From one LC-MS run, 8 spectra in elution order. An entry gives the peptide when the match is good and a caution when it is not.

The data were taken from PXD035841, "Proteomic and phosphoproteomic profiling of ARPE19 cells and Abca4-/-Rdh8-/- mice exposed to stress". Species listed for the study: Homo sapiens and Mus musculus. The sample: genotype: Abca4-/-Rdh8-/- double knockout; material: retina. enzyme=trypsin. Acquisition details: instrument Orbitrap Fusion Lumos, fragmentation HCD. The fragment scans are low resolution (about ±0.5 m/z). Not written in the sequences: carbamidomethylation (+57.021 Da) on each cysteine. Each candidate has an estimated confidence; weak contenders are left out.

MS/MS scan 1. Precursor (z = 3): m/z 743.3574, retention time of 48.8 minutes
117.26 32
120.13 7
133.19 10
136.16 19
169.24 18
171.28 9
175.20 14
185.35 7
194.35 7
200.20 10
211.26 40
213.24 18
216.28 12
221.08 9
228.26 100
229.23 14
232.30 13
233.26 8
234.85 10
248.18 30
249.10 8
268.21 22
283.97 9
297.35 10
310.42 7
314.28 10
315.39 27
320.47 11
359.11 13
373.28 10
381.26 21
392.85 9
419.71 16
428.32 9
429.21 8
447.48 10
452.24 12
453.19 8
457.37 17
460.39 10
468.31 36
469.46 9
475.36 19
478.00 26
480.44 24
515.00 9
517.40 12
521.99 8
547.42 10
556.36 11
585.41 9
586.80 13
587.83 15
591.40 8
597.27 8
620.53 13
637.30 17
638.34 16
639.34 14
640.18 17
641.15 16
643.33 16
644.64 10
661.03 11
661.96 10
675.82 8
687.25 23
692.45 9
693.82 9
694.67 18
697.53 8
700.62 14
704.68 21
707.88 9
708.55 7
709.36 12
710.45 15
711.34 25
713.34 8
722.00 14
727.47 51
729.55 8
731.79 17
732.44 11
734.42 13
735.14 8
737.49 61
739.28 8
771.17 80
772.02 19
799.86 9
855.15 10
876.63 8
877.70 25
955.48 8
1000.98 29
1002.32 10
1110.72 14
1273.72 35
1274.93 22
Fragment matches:
mz,ion
228.26,b2
771.17,y15 2+
737.49,parent-H2O 3+
727.47,y7
211.26,b2-NH3
468.31,y4
1273.72,y12 or b12
478.00,y9 2+ or b9 2+
136.16,imm(Y)
475.36,b4
637.30,y12 2+ or b12 2+
710.45,y7-NH3 or y20 3+
587.83,b11 2+
1110.72,y11
175.20,y1
232.30,y2
234.85,y4 2+
314.28,y3-NH3
428.32,y8 2+ or b8 2+
469.46,y4 13C
713.34,y14-H2O 2+
Peptide call: VQSCPDPAVYGVVQSGDHVGR isolated at M+1 [fairly confident]
Matched intensity: 37%
Cleavages seen: 9 of 20
Species: Mus musculus
Neutral mass: 2227.050 Da (M+1 peak)
Residues the ladder does not order: V1-Q2, S3-C4, P5-D6, P7-Y10, V12-Q14, S15-D17, H18-V19

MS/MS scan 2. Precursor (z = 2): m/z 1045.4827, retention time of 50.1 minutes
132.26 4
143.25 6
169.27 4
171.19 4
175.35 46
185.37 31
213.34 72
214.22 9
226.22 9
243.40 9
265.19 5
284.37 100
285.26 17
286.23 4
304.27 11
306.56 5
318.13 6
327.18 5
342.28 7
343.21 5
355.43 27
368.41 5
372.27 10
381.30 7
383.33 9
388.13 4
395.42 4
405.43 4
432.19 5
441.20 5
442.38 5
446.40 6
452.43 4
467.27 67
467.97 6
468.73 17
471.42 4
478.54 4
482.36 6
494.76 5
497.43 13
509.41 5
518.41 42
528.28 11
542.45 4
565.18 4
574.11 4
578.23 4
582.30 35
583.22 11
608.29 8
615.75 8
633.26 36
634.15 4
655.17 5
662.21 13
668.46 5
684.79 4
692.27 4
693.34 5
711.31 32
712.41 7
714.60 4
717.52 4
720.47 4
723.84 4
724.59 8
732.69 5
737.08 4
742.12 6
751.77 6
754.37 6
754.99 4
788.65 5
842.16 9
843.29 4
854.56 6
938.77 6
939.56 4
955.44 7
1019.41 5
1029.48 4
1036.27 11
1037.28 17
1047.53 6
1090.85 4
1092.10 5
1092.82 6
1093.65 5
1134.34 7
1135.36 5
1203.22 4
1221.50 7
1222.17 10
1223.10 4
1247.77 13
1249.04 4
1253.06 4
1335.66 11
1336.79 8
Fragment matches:
mz,ion
284.37,b3
213.34,b2
467.27,y3
175.35,y1
582.30,y4
711.31,y5
185.37,a2
355.43,a4
497.43,b5
1247.77,b11
1036.27,parent-H2O 2+
583.22,y4 13C
304.27,y2
1335.66,y10
383.33,b4
842.16,y6
1336.79,y10 13C
712.41,y5 13C
955.44,y7
1221.50,y9
693.34,y5-H2O
843.29,y6 13C
Peptide call: VLAVNQENEHLMEDYER isolated at M+1 [leaning]; alternatively VLAVNQEN[+0.9840]EHLMEDYER [doubtful]; alternatively VLAVNQ[+0.9840]ENEHLMEDYER [doubtful]
Species: Mus musculus
Neutral mass: 2088.951 Da (M+1 peak)

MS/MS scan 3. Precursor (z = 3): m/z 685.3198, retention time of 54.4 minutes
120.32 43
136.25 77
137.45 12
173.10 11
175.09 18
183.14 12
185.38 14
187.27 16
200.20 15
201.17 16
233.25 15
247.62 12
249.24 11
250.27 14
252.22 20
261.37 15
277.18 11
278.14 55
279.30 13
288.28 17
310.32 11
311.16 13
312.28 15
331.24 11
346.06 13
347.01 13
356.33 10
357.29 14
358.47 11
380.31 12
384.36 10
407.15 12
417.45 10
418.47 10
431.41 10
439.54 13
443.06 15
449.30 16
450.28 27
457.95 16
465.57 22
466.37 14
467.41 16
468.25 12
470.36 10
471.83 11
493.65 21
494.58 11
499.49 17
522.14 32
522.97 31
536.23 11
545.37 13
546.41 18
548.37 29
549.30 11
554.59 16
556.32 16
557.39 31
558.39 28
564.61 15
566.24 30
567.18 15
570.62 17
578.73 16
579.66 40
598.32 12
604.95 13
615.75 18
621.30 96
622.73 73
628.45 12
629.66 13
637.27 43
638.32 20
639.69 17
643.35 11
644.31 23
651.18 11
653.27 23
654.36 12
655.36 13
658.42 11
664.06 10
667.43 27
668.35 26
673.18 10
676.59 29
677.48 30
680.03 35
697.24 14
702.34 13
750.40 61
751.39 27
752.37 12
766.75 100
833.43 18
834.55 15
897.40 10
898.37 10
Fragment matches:
mz,ion
621.30,y5
136.25,imm(Y)
750.40,y6
637.27,b6
522.14,b9 2+
566.24,b5
751.39,y6 13C
644.31,y10 2+
638.32,b6 13C
175.09,y1
288.28,y2
578.73,b10 2+
567.18,b5 13C
897.40,y7
Peptide call: NHQSVAEYNIFEGM[+15.9949]ELR isolated at M+1 [fairly confident]
Matched intensity: 24%
Cleavages seen: 9 of 16
Species: Mus musculus
Neutral mass: 2052.938 Da (M+1 peak)
Residues the ladder does not order: N1-V5, Y8-N9, G13-E15

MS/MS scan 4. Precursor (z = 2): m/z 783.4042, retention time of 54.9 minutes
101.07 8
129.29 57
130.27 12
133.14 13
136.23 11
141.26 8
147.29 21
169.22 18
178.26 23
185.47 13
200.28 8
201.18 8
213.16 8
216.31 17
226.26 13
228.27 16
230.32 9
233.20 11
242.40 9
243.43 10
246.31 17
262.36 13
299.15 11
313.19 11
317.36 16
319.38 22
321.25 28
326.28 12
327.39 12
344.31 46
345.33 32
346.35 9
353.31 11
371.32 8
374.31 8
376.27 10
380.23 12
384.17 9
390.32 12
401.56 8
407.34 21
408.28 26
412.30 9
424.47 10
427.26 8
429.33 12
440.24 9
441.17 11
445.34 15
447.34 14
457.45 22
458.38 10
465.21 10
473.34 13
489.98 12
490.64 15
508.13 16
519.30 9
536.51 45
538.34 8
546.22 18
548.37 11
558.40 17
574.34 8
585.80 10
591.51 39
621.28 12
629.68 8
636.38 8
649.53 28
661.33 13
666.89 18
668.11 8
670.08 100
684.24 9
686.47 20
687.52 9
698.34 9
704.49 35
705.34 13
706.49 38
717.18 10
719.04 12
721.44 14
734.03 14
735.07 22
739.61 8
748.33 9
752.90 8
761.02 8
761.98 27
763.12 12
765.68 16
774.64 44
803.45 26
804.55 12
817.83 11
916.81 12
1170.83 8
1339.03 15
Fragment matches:
mz,ion
129.29,y1-H2O
536.51,y5
321.25,y3
408.28,y4
457.45,b5
147.29,y1
686.47,b8
169.22,b2-NH3
558.40,b6
719.04,y16 2+
429.33,a5
390.32,y4-H2O
353.31,b4-NH3
687.52,b8 13C
440.24,b5-NH3 or y9 2+
101.07,a1
Peptide call: KGPSSTGASGQAKSSSK isolated at M+1 [confident]
Matched intensity: 20%
Cleavages seen: 8 of 16
Neutral mass: 1564.794 Da (M+1 peak)
Residues the ladder does not order: G2-S5, G7-A8, S9-A12

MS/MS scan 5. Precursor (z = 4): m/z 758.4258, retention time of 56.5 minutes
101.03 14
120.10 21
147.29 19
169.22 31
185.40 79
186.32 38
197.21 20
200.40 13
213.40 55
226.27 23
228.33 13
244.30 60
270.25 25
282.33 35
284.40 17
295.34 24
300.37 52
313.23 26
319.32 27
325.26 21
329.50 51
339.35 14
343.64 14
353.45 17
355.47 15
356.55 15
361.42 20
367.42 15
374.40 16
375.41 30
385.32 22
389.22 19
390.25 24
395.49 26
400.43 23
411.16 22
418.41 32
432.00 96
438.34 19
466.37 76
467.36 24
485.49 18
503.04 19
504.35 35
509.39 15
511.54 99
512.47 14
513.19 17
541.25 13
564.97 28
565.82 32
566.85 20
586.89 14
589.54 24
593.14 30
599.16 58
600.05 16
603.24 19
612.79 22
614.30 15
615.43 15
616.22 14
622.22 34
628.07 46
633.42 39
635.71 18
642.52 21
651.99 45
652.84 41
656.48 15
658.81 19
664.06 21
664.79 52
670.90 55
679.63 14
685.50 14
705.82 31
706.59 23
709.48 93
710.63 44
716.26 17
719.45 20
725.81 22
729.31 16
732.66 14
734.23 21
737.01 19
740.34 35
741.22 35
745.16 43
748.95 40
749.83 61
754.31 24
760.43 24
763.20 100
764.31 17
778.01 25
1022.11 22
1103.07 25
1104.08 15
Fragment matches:
mz,ion
763.20,b13 2+
511.54,y10 2+
432.00,b7 2+
709.48,y7
466.37,b4
244.30,y2
599.16,b16 3+
628.07,b17 3+
710.63,y7 13C
282.33,b5 2+
375.41,b6 2+
467.36,b4 13C
400.43,y4
226.27,y2-H2O
642.52,b11 2+
197.21,b2-NH3
147.29,y1
355.47,y7 2+
Peptide call: RGDHPWIPKPVQIPATSQPSQPVLGVPK isolated at M+1 [fairly confident]
Matched intensity: 30%
Cleavages seen: 13 of 27
Species: Mus musculus
Neutral mass: 3029.674 Da (M+1 peak)
Residues the ladder does not order: R1-H4, P8-V11, Q12-I13, P14-T16, P19-Q21, P22-L24, G25-V26

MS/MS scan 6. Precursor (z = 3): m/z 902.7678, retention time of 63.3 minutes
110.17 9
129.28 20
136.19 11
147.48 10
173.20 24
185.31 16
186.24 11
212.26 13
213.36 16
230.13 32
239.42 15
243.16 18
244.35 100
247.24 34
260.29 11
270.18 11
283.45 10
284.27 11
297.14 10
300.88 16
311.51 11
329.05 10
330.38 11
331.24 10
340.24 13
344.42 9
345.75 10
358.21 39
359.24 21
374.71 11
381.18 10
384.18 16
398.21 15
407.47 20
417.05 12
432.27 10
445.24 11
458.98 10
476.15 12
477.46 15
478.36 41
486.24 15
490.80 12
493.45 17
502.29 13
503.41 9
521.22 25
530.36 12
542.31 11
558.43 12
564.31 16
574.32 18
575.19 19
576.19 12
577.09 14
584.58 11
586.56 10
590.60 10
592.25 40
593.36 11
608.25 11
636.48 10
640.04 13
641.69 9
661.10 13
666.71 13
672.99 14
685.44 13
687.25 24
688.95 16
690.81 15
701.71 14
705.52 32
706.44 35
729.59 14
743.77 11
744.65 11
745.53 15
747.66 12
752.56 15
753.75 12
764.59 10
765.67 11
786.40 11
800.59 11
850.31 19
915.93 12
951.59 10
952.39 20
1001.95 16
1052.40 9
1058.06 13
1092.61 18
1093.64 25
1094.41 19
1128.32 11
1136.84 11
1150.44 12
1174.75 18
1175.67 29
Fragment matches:
mz,ion
244.35,y2
478.36,y4
592.25,b6
358.21,b4
706.44,y6
230.13,b3
705.52,b7 or y21 3+
521.22,b5
173.20,b2
407.47,y3
574.32,b6-H2O
1174.75,y23 2+
729.59,y14 2+
340.24,b4-H2O
915.93,y18 2+
1150.44,b24 2+
593.36,b6 13C
800.59,y16 2+
136.19,imm(Y)
951.59,y19 2+
110.17,imm(H)
Peptide call: DGGQYALVAACAAGGQGHAMIVEAYPK isolated at M+1 [fairly confident]
Matched intensity: 33%
Cleavages seen: 13 of 26
Species: Mus musculus
Neutral mass: 2705.282 Da (M+1 peak)
Residues the ladder does not order: D1-G2, L7-V8, A10-C11, G14-I21, V22-E23, P26-K27

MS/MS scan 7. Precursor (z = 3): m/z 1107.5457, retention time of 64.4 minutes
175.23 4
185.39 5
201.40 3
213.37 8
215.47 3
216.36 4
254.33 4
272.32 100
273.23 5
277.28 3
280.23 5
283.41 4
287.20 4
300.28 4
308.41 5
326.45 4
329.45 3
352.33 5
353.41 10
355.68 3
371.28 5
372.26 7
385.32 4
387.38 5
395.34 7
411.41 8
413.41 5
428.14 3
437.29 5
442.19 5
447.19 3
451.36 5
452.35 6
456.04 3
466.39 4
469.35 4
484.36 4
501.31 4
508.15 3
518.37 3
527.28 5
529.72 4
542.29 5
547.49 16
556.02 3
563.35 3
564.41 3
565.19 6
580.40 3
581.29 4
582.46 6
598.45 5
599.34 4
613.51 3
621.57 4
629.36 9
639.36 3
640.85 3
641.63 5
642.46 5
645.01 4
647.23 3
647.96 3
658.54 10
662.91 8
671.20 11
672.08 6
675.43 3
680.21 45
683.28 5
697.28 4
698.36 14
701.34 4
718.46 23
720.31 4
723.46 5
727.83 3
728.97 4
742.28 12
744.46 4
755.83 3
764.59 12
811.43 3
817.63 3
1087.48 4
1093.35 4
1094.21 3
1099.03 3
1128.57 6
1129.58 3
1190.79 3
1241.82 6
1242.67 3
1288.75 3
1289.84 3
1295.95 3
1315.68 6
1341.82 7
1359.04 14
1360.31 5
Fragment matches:
mz,ion
272.32,a3
698.36,y13 2+
742.28,y20 3+
671.20,b13 2+
662.91,y12 2+
372.26,y3
371.28,b4
581.29,b6-H2O
484.36,b5
Peptide call: VQ[+0.9840]AALDAALQDEDEIQVDASSFESTASRKPK [leaning]
Neutral mass: 3319.615 Da

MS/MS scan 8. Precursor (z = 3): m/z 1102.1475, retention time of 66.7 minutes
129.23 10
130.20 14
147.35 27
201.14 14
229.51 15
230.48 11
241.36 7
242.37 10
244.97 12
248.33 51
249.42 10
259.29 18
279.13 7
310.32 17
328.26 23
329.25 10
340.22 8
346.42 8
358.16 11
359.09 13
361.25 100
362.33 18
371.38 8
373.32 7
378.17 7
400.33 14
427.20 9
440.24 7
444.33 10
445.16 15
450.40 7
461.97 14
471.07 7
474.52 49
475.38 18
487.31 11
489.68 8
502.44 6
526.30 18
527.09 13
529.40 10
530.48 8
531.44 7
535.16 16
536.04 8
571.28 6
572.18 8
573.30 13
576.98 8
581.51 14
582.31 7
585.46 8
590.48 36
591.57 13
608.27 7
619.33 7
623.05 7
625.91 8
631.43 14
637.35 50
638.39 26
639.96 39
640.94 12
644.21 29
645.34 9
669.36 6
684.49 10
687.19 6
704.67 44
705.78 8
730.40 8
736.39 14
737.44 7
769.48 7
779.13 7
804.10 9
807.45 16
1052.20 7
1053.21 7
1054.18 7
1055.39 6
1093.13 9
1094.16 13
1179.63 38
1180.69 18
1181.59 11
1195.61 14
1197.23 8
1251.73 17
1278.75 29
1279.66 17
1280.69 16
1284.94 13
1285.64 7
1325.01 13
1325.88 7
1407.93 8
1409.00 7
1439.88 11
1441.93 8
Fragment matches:
mz,ion
361.25,y3
248.33,y2
637.35,y5
474.52,y4
704.67,b11 2+
639.96,b10 2+
1179.63,b9
590.48,b9 2+
1278.75,b10
147.35,y1
638.39,y5 13C
475.38,y4 13C
526.30,b8 2+
1180.69,b9 13C
362.33,y3 13C
1279.66,b10 13C
807.45,b6
130.20,y1-NH3
400.33,b3
1195.61,y10
461.97,b7 2+
1284.94,b21 2+
1439.88,y12
129.23,a1 or y1-H2O
529.40,b4
Peptide call: RQDEDYDEQVEESLQDEDDNDVYILTK isolated at M+1 [doubtful]; alternatively RQDEDYDEQVEESLQ[+0.9840]DEDDNDVYILTK [doubtful]; alternatively RQDEDYDEQ[+0.9840]VEESLQDEDDNDVYILTK [doubtful]
Neutral mass: 3303.421 Da (M+1 peak)